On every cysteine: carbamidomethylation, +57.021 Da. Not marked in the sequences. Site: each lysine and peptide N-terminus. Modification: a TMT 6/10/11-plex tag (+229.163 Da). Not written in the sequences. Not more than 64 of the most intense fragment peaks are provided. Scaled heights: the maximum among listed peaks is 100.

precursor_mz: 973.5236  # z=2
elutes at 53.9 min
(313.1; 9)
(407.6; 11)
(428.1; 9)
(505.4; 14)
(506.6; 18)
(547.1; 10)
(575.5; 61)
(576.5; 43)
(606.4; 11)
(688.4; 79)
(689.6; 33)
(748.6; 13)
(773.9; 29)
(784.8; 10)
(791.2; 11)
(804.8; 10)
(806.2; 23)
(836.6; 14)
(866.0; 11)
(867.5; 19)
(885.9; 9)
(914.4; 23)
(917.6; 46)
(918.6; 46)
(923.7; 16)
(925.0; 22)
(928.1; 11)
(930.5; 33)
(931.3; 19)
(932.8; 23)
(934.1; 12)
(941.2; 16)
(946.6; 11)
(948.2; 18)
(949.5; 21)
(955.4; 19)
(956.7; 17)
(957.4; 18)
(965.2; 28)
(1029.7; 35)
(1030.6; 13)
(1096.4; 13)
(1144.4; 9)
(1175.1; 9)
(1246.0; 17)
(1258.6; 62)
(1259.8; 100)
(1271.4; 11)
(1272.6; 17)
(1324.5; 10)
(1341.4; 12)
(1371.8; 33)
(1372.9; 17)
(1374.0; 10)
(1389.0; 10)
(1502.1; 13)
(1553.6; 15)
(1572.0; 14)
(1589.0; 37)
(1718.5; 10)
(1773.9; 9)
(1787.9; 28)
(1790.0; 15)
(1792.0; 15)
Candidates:
#1 ESELPEDLEVAEK - 99%
Mods: only the fixed ones
Theoretical neutral mass: 1945.0297 Da
Error: +1.5 ppm
Matched intensity: 30%
Protein match: E3 ubiquitin-protein ligase UBR2 (Ubr2, Q6WKZ8)
Location: 211-223
Organism: Mus musculus
Measured neutral mass: 1945.033 Da
Stretches of unproven order: E1-E3, P5-E6, L8-A11, E12-K13
Fragment annotation: 505.4 [y(2)]; 575.5 [b(3)]; 688.4 [b(4)]; 689.6 [b(4) isotope]; 914.4 [b(6)]; 917.6 [y(6)]; 1029.7 [b(7)]; 1030.6 [b(7) isotope]; 1258.6 [y(9)]; 1371.8 [y(10)]; 1372.9 [y(10) isotope]

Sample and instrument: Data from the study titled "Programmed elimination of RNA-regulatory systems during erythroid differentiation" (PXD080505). Species listed for the study: Homo sapiens and Mus musculus. Sample details: material: sorted blood reticulocytes; method: TMT multiplexed, SPS-MS3 with FAIMS; fraction: BPRP fraction 04. The proteins underwent trypsin digestion. How were the ions fragmented? By CID. Fragment tolerance: 0.5 m/z.